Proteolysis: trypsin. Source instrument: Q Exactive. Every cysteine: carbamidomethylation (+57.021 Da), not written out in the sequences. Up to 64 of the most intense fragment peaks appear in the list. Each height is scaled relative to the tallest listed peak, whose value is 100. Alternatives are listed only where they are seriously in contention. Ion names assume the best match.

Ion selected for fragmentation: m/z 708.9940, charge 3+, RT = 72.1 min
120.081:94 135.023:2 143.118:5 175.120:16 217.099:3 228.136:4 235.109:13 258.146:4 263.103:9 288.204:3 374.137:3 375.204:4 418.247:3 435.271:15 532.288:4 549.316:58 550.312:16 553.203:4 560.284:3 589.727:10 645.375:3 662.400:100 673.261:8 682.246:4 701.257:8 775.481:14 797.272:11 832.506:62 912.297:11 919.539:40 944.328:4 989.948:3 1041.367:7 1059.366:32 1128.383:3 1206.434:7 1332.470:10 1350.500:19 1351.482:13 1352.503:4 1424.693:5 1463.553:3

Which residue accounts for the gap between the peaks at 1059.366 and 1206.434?
The two peaks differ by 147.068; this matches phenylalanine (F), residue mass 147.068.

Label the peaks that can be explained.
175.120	y1 +R
288.204	y2 +L
435.271	y3 +F
549.316	y4 +N
662.400	y5 +I
775.481	y6 +I
832.506	y7 +G
919.539	y8 +S
263.103	b2 +FD
701.257	b6
1059.366	b10
1206.434	b11 +F
1350.500	b13 +SG
418.247	y3-17
532.288	y4-17
645.375	y5-17
1332.470	b13-18
235.109	a2
673.261	a6
228.136	internal-IN
258.146	internal-SGI
375.204	internal-INF
120.081	immonium F

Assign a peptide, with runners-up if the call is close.
FDDEGHGGEDFSGIINFLR
Match probability: 99%

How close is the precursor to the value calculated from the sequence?
m/z (calc) = 708.9922; error = +2.5 ppm.

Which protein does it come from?
3-hydroxyisobutyrate dehydrogenase (mmsB, Q57CI4), residues 272 to 290.

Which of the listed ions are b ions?
b2, b6, b10, b11 and b13.